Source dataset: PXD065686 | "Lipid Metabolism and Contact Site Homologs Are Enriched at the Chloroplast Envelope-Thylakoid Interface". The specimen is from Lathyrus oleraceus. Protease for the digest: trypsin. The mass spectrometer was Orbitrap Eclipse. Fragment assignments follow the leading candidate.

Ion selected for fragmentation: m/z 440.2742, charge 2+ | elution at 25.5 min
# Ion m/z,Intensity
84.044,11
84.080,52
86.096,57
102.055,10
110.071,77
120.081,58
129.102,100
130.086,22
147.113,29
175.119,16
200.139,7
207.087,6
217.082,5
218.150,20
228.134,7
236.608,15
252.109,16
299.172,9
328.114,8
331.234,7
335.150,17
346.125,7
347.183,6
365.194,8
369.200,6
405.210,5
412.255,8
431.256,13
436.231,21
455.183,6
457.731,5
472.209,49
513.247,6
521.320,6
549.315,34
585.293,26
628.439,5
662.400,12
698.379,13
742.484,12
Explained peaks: 147.113 is y1 +K | 218.150 is y2 +A | 331.234 is y3 +L | 628.439 is y6 +LAL | 742.484 is y7 +N | 252.109 is b2 +HN | 365.194 is b3 +L | 436.231 is b4 +A | 549.315 is b5 +L | 662.400 is b6 +L | 129.102 is y1-H2O | 130.086 is y1-NH3 | 200.139 is y2-H2O | 347.183 is b3-H2O | 521.320 is a5 | 228.134 is int NL | 299.172 is int NLA | 412.255 is int NLAL | 84.080 is Imm-K-NH3 | 86.096 is Imm-L/I | 110.071 is Imm-H
Putative peptide: HNLALLAK
Reliability: 99%
PTMs: none
Chemical formula: C40H70N12O10
Calculated monoisotopic mass: 878.5338 Da
Intensity explained: 64%
Bond coverage: 7 of 7
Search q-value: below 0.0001
Organism: Pisum sativum
Precursor neutral mass: 878.534 Da
Order taken from the database: none